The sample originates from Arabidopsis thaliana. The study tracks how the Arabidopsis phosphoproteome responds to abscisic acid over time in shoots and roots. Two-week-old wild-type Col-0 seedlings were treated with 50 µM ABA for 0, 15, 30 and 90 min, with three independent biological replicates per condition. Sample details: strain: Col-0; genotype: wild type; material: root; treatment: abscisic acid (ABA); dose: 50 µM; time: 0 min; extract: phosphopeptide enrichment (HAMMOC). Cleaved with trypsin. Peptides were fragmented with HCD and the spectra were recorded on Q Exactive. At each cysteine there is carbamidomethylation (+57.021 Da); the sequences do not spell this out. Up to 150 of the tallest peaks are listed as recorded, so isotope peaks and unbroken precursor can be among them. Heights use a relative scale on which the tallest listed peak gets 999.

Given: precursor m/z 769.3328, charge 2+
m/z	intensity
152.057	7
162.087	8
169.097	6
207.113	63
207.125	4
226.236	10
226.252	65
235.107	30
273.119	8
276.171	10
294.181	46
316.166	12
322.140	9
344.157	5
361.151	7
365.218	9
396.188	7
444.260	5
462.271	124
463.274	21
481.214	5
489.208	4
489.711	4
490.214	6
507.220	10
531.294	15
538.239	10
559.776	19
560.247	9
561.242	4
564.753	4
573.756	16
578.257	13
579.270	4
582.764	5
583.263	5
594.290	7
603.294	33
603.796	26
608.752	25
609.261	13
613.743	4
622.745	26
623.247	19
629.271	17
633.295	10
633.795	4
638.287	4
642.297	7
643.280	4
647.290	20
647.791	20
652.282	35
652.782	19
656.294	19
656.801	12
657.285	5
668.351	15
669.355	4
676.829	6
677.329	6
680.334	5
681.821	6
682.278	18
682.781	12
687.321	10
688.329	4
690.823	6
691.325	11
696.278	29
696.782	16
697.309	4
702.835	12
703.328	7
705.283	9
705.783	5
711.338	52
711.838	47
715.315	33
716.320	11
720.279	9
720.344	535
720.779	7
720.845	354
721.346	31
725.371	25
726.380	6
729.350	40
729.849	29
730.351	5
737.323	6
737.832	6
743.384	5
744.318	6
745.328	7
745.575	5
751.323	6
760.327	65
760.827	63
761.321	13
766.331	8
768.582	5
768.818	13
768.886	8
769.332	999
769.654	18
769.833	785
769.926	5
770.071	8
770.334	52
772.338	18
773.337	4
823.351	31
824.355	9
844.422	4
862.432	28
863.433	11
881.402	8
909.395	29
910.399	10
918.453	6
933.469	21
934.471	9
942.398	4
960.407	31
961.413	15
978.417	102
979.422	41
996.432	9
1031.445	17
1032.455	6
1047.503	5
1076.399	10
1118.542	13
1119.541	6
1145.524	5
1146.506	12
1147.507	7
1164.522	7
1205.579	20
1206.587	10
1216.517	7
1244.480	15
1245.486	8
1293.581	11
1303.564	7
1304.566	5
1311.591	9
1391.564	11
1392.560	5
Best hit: SFSGQAHGHS(+79.97)PAFK
Reliability: 0.99
Monoisotopic mass: 1536.6511 Da | Share of listed intensity explained: 86% | Neutral mass: 1536.651 Da | Stretches of unproven order: S1-F2, G4-Q5
Ion assignments:
mz,ion
294.18,y2
365.22,y3
462.27,y4
629.27,y5
766.33,y6
823.35,y7
960.41,y8
1031.45,y9
1216.52,y11
1303.56,y12
652.28,y12(2+)
235.11,b2
322.14,b3
507.22,b5
578.26,b6
715.32,b7
772.34,b8
909.40,b9
1076.40,b10
1244.48,b12
622.75,b12(2+)
1391.56,b13
696.28,b13(2+)
276.17,y2-H2O
444.26,y4-H2O
531.29,y5-H3PO4
668.35,y6-H3PO4
725.37,y7-H3PO4
862.43,y8-H3PO4
942.40,y8-H2O
933.47,y9-H3PO4
1118.54,y11-H3PO4
559.78,y11-H3PO4(2+)
1205.58,y12-H3PO4
603.29,y12-H3PO4(2+)
643.28,y12-H2O(2+)
676.83,y13-H3PO4(2+)
361.15,b4-H2O
489.21,b5-H2O
560.25,b6-H2O
697.31,b7-H2O
978.42,b10-H3PO4
538.24,b11-H3PO4(2+)
1146.51,b12-H3PO4
573.76,b12-H3PO4(2+)
613.74,b12-H2O(2+)
1293.58,b13-H3PO4
647.29,b13-H3PO4(2+)
207.11,a2
687.32,a7
881.40,a9
720.34,precursor-H3PO4(2+)
760.33,precursor-H2O(2+)
769.33,precursor(2+)
169.10,int(PA)
273.12,int(SGQ)
316.17,int(PAF)
344.16,int(SGQA)
463.27,y4 M+1
603.80,y12-H3PO4(2+) M+1
623.25,b12(2+) M+1
647.79,b13-H3PO4(2+) M+1
652.78,y12(2+) M+1
669.36,y6-H3PO4 M+1
677.33,y13-H3PO4(2+) M+1
688.33,a7 M+1
696.78,b13(2+) M+1
716.32,b7 M+1
720.85,precursor-H3PO4(2+) M+1
721.35,precursor-H3PO4(2+) M+2
726.38,y7-H3PO4 M+1
760.83,precursor-H2O(2+) M+1
769.83,precursor(2+) M+1
770.33,precursor(2+) M+2
773.34,b8 M+1
824.36,y7 M+1
863.43,y8-H3PO4 M+1
910.40,b9 M+1
934.47,y9-H3PO4 M+1
961.41,y8 M+1
979.42,b10-H3PO4 M+1
1032.46,y9 M+1
1119.54,y11-H3PO4 M+1
1147.51,b12-H3PO4 M+1
1206.59,y12-H3PO4 M+1
1245.49,b12 M+1
1304.57,y12 M+1
1392.56,b13 M+1